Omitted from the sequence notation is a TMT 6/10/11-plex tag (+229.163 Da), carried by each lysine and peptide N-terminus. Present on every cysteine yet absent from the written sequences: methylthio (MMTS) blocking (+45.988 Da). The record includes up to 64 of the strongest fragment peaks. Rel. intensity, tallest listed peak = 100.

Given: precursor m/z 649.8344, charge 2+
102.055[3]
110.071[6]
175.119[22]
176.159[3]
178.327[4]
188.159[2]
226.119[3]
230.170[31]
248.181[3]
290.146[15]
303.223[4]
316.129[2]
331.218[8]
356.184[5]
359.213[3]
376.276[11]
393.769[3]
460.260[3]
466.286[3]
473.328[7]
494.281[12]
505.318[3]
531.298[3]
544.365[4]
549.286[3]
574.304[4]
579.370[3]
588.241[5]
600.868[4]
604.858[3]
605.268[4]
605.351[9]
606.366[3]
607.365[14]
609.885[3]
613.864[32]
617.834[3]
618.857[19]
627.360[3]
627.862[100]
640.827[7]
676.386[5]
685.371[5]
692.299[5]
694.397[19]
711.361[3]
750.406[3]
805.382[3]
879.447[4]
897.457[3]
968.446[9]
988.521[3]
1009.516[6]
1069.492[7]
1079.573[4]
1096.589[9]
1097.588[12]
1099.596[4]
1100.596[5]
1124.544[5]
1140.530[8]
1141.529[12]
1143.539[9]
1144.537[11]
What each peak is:
175.119 y1
290.146 y2
605.268 y4
692.299 y5
805.382 y6
968.446 y7
331.218 b1
494.281 b2
607.365 b3
694.397 b4
1009.516 b6
1124.544 b7
588.241 y4-NH3
676.386 b4-H2O
303.223 a1
466.286 a2
579.370 a3
640.827 parent-H2O 2+
230.170 tag ion
Sequence: TYISPW(diox)DR
Match probability: 90%
Elemental formula: C56[13C]4H88N13[15N]O18 | Precursor mass error: +2.8 ppm | Share of listed intensity explained: 33% | Cleavages seen: 6 of 7 | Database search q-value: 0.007 | Protein: Myozenin-1 (Myoz1, Q9JK37) | Position in protein: 180-187 | Organism: Mus musculus | Residues whose order the peaks leave open: P5-W6

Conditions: The biological source of the sample is Mus musculus. Conditions of this sample: strain: C57BL/6J; material: quadriceps muscle; extract: TiO2 phosphopeptide enrichment (acetyl-lysine flow-through); sex: male; mixed groups: young, aged, aged + Corylin, pooled reference. Enzyme: trypsin. The mass spectrometer used for acquisition was Orbitrap Fusion Lumos.